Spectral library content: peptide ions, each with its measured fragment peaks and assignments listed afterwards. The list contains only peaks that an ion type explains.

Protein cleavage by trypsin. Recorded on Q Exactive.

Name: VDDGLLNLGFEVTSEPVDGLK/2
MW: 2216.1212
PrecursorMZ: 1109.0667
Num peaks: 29
120.080 44 imm. F
129.102 133 y1-H2O
130.086 66 y1-NH3
147.112 138 y1
169.133 109 internal PV-CO
197.126 44 internal PV
200.139 47 internal LN-CO
228.134 163 internal LN
231.059 48 internal DD
284.195 52 internal GLL
285.156 54 internal NLG
286.139 216 internal DGL
288.081 273 internal DDG
312.154 93 internal PVD
317.218 265 y3
369.176 52 internal PVDG
387.150 118 b4
401.165 299 internal DDGL
432.244 659 y4
472.239 172 a5
500.231 112 b5
531.311 62 y5
610.350 102 y6-H2O
628.364 999 y6
844.435 144 y8
945.480 175 y9
1044.563 44 y10
1377.675 385 y13
1490.748 52 y14
Assignment confidence: 99%